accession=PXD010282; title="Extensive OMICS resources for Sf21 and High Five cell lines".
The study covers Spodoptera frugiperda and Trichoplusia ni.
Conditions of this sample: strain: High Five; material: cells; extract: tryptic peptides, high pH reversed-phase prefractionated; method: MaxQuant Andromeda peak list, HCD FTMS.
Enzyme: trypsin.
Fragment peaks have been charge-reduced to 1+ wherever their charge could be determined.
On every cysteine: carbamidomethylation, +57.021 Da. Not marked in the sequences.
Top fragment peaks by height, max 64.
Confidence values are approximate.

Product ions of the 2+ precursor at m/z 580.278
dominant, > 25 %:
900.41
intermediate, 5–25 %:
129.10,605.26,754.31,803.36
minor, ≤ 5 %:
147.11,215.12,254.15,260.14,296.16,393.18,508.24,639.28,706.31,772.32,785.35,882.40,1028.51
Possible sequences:
#1 MKPPTPDMDK: 0.99
Bonds covered: 7 of 9
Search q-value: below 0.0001
Source protein: Calcyclin-binding protein (LOC113492383, A0A7E5VBK1)
Protein's organism: Trichoplusia ni
Observed mass: 1158.541 Da
Order not shown by the fragments: P6-D7, M8-D9
Ions assigned: 147.11 y1, 393.18 y3, 605.26 y5, 706.31 y6, 803.36 y7, 900.41 y8, 1028.51 y9, 260.14 b2, 129.10 y1-H2O, 785.35 y7-H2O, 882.40 y8-H2O, 296.16 internal-PPT, 508.24 internal-PPTPD, 639.28 internal-PPTPDM